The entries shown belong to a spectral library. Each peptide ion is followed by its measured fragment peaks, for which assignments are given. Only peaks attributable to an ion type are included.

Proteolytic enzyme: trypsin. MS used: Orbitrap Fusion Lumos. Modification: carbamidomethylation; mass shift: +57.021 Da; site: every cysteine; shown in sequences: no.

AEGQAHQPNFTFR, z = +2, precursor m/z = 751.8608
110.071,9 (immonium H)
173.092,6 (a2)
175.119,7 (y1)
181.108,2 (internal-AH-CO)
186.087,4 (internal-GQ)
201.087,11 (b2)
209.103,6 (internal-AH)
258.107,2 (b3)
266.124,8 (internal-HQ)
322.184,2 (y2)
337.161,4 (internal-QAH)
386.165,5 (b4)
394.182,3 (internal-GQAH)
423.234,3 (y3)
457.205,4 (b5)
566.268,13 (a6)
570.302,2 (y4)
594.261,13 (b6)
684.343,3 (y5)
694.328,3 (a7)
722.320,16 (b7)
764.370,6 (y6-NH3)
781.397,100 (y6)
891.446,7 (y7-H2O)
892.431,10 (y7-NH3)
909.456,37 (y7)
1046.514,39 (y8)
1117.550,18 (y9)
1285.603,3 (y11-NH3)
1302.630,14 (y11)
1502.711,30 (p)
Chance of being right: 99%

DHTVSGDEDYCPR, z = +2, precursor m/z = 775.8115
110.071,9 (immonium H)
175.119,2 (y1)
225.098,15 (a2)
235.082,8 (b2-H2O)
239.114,5 (internal-HT)
253.092,100 (b2)
255.144,10 (y2-NH3)
272.171,8 (y2)
336.129,36 (b3-H2O)
354.140,28 (b3)
415.175,5 (y3-NH3)
432.201,4 (y3)
435.197,8 (b4-H2O)
453.209,3 (b4)
595.264,40 (y4)
710.290,8 (y5)
821.322,3 (y6-H2O)
839.333,24 (y6)
954.359,7 (y7)
1011.381,22 (y8)
1080.398,4 (y9-H2O)
1098.413,68 (y9)
1179.480,2 (y10-H2O)
1197.481,40 (y10)
1280.516,13 (y11-H2O)
1298.529,43 (y11)
1417.575,8 (y12-H2O)
Chance of being right: 99%